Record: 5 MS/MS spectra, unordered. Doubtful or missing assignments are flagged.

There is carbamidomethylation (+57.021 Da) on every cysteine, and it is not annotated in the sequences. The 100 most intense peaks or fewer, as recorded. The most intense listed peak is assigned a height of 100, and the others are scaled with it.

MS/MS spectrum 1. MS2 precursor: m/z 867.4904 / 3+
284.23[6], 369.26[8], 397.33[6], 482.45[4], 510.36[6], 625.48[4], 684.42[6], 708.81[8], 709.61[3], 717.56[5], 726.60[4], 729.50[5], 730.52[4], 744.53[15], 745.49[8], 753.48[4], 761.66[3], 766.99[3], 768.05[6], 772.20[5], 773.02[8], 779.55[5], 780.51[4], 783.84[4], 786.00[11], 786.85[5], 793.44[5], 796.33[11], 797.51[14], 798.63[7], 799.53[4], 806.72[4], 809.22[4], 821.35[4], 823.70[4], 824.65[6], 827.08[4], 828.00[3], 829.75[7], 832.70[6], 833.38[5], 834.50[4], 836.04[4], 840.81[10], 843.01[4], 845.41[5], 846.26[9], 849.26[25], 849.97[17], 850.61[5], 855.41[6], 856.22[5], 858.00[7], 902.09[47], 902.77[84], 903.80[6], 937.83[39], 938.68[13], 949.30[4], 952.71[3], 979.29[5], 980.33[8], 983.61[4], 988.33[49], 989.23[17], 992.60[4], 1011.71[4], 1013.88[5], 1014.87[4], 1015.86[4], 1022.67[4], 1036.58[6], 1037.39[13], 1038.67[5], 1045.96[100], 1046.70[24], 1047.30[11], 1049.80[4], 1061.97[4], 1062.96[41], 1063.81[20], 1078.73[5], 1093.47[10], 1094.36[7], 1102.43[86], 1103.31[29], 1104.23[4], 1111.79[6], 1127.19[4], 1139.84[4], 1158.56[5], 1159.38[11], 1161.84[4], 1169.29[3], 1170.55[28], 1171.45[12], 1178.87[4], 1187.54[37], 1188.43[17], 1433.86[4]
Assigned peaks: 284.23: b(3), 369.26: y(6)++ or a(4), 397.33: b(4), 773.02: y(22)+++, 796.33: y(15)++, 797.51: b(8), 798.63: b(8) isotope, 902.09: y(17)++, 937.83: y(18)++, 988.33: y(19)++, 1037.39: b(21)++, 1045.96: y(20)++, 1102.43: y(21)++, 1187.54: y(23)++
Shortlist:
1. LLGLLDTAPDNAIQGLEAGPLPVRR with an M+1 precursor (favoured, 75%)
2. LLGLLDTAPDN[Deamidated]AIQGLEAGPLPVRR (outside chance, 10%)
3. something unlisted (outside chance, 15%)
The extra dalton could be deamidation or an isotope peak.

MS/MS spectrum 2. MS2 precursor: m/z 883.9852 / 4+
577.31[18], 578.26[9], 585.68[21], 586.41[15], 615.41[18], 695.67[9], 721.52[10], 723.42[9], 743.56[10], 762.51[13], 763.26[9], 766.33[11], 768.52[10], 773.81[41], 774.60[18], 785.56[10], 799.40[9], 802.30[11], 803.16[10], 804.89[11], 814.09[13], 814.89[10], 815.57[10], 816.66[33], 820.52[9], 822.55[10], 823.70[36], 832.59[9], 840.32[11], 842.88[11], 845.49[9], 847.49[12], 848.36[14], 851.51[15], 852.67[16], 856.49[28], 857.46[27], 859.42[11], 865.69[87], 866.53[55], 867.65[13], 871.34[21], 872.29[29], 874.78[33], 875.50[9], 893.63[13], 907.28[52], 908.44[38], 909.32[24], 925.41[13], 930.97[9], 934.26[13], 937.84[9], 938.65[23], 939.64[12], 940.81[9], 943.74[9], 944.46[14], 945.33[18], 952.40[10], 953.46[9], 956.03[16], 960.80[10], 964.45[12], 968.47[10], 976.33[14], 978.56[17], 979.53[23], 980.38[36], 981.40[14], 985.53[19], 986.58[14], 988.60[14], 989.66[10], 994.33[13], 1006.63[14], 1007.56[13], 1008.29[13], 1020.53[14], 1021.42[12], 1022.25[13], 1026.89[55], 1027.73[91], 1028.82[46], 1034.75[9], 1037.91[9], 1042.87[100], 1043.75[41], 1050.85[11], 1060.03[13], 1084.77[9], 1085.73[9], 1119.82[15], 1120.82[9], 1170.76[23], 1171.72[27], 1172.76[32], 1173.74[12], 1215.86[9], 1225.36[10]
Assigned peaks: 615.41: y(6), 721.52: b(6), 743.56: y(7) or b(21)+++, 773.81: b(14)++ or y(15)++, 823.70: y(16)++, 856.49: y(8), 907.28: b(8), 908.44: b(8) isotope, 944.46: y(18)++ or b(17)++, 985.53: y(9), 986.58: y(9) isotope, 1006.63: b(9), 1022.25: b(19)++, 1042.87: y(20)++, 1050.85: b(20)++, 1084.77: y(10)
Shortlist:
1. ELLDHLEGVLSNKPVEIVGGQGYVEIKPQGVSK with an M+1 precursor (secure, 98%)

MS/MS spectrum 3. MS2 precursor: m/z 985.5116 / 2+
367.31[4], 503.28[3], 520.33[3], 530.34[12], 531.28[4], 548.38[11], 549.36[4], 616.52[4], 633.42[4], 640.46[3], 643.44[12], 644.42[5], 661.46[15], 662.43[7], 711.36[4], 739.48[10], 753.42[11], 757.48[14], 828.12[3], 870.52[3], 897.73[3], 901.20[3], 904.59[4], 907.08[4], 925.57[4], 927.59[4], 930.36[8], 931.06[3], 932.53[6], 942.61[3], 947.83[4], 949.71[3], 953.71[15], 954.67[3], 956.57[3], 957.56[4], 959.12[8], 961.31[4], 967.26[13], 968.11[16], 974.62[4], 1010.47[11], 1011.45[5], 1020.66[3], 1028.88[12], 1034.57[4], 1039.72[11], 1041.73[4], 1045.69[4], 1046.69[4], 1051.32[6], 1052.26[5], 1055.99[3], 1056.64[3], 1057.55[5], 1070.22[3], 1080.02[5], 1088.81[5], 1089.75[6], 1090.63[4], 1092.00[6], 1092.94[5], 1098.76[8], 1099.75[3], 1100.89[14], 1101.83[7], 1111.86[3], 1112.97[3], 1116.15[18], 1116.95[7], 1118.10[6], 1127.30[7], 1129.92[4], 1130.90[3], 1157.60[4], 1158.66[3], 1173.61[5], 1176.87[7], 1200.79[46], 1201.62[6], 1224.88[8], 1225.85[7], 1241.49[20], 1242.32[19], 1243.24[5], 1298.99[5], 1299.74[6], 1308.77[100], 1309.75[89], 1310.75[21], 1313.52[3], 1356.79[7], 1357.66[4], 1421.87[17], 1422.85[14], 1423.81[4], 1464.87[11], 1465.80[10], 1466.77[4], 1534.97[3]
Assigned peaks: nothing assigned
Shortlist: no reliable match

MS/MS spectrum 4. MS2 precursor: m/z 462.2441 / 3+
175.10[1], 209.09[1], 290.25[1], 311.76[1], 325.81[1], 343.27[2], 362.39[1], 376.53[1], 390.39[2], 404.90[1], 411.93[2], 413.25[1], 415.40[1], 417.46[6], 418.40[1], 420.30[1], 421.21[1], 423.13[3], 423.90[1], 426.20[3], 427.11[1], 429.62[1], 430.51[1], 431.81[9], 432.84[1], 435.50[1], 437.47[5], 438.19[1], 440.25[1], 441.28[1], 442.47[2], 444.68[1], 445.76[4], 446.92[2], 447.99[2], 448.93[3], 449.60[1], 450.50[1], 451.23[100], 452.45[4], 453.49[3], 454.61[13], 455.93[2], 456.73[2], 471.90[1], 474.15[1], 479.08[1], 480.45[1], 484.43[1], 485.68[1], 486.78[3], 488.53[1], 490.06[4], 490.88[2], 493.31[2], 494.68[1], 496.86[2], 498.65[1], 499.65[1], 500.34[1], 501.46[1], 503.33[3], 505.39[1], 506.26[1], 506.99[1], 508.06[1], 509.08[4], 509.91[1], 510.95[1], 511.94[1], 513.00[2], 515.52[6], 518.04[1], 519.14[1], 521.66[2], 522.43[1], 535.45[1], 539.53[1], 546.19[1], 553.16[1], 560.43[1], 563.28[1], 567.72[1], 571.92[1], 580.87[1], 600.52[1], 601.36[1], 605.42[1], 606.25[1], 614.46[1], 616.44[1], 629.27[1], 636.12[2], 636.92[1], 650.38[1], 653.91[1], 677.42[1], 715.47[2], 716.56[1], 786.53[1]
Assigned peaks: 521.66: b(9)++
Shortlist:
1. IADRGHEYVPAR with an M+1 precursor (favoured, 65%)
2. something unlisted (outside chance, 35%)

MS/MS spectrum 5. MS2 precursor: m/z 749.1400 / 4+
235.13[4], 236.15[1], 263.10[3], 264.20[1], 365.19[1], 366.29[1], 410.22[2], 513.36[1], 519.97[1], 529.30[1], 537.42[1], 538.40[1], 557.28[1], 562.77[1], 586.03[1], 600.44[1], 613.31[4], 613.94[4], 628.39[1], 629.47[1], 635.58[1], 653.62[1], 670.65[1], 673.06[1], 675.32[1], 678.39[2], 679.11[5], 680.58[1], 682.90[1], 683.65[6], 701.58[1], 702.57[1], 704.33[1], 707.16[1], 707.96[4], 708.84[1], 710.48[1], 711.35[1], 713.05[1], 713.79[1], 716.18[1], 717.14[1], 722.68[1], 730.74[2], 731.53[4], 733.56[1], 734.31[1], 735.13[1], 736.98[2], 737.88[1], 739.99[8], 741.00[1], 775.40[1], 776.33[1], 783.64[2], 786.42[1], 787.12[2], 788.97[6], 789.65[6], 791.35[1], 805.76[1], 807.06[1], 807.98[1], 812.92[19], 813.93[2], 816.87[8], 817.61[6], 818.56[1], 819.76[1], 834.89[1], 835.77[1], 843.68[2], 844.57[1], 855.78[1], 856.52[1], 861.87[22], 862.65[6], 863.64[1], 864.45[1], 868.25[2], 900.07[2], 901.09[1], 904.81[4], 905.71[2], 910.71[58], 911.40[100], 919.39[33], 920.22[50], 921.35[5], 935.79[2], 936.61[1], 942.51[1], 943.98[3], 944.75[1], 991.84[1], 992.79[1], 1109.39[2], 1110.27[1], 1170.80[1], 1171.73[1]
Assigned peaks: 235.13: a(2), 263.10: b(2), 739.99: y(21)+++, 788.97: y(22)+++, 812.92: y(23)+++, 843.68: y(16)++, 861.87: y(24)+++, 910.71: y(8) or y(25)+++, 1109.39: y(21)++
Shortlist:
1. YVFFAFPHIAINSEGEMGALSRPGRPK with an M+2 precursor (secure, 98%)

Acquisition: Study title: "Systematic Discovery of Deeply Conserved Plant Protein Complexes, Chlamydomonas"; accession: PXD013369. The material is from Chlamydomonas reinhardtii. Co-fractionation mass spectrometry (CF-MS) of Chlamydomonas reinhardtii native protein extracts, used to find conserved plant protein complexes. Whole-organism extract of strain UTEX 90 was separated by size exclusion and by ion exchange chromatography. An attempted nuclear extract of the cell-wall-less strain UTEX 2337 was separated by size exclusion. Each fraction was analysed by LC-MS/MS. Peptides were generated by digestion with trypsin. MS2 resolution: low (0.5 m/z tolerance).